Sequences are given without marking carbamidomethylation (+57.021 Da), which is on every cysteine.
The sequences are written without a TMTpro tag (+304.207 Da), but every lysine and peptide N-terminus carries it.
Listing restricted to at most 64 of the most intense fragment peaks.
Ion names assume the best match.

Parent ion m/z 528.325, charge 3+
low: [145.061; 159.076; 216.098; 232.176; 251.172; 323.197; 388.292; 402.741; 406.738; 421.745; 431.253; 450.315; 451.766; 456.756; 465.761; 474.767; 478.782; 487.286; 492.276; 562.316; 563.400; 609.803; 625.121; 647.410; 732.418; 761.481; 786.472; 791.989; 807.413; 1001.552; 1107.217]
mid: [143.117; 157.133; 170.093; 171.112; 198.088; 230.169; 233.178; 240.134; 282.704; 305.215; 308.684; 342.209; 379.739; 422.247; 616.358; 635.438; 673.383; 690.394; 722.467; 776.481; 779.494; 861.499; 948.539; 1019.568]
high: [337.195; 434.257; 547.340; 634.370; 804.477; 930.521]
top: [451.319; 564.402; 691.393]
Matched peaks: 691.393 is b4 | 451.319 is y1 | 564.402 is y2 | 434.257 is b1 | 547.340 is b2 | 634.370 is b3 | 930.521 is b7-H2O | 804.477 is b5 | 635.438 is y3 | 673.383 is b4-H2O | 198.088 is internal-GSA-H2O | 779.494 is y5 | 861.499 is b6 | 305.215 is cleaved tag | 1019.568 is b8 | 776.481 is a5 | 143.117 is internal-GL-CO | 282.704 is y2++ | 171.112 is internal-GL | 722.467 is y4 | 616.358 is b3-H2O | 786.472 is b5-H2O | 159.076 is internal-SA | 145.061 is internal-SG | 791.989 is precursor++ | 1001.552 is b8-H2O | 761.481 is y5-H2O | 216.098 is internal-GSA
ID: ELSGLGSALK
Estimated probability: 0.99
PTMs: only the fixed ones
Chemical formula: C58[13C]14H125N13[15N]4O21
Theoretical neutral mass: 1581.9587 Da
Share of listed intensity explained: 77%
Backbone bonds with an ion: 9 of 9
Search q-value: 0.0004
Taxon: Homo sapiens
Neutral mass: 1581.953 Da
Order not fixed by the main ion series: none

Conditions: The origin of the sample is Homo sapiens. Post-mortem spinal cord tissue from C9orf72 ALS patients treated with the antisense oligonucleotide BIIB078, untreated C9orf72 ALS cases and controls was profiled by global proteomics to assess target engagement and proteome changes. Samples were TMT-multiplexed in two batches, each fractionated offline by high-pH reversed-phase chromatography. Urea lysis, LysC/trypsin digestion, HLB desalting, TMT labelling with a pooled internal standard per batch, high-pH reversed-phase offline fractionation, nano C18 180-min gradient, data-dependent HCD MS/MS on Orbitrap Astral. Conditions of this sample: run type: fraction series; material: spinal cord tissue; extract: high-pH reversed-phase peptide fraction; fraction: 05. Cleaved with trypsin. Note that the data were acquired on Orbitrap Astral with HCD fragmentation.